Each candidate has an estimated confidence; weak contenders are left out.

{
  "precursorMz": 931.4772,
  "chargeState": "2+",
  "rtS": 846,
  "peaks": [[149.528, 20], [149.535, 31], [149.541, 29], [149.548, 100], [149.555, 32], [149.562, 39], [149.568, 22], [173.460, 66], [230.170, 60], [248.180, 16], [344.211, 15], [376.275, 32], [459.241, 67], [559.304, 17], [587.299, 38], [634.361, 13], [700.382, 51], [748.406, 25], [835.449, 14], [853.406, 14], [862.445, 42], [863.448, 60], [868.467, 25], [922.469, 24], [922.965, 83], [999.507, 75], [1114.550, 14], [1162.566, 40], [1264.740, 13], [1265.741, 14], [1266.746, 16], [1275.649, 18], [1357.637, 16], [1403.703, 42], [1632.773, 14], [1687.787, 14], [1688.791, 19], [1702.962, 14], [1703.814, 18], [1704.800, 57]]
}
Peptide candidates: {"[TMT6plex]-NDGALYHNNEEK[TMT6plex]": "confident, 99%"}
Monoisotopic mass: 1860.9372 Da; Explained intensity: 57%; Cleavages seen: 10 of 11; Protein: SPRY domain-containing protein 7 (SPRYD7, Q5W111); Location: 104-115; Measured neutral mass: 1860.940 Da; Order not shown by the fragments: G3-A4
Assignments: 230.170 = cleaved tag, 344.211 = b1, 376.275 = y1, 459.241 = b2, 559.304 = a4, 587.299 = b4, 634.361 = y3, 700.382 = b5, 748.406 = y4, 835.449 = a6, 862.445 = y5, 863.448 = b6, 922.469 = precursor-H2O²⁺, 922.965 = precursor-NH3²⁺, 999.507 = y6, 1114.550 = b8, 1162.566 = y7, 1275.649 = y8, 1357.637 = b10, 1403.703 = y10

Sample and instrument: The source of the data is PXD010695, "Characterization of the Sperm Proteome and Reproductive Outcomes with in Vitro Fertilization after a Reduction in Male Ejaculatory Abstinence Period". The material is from Homo sapiens. Digestion was done with trypsin. Instrument: Orbitrap Fusion; fragmentation: HCD.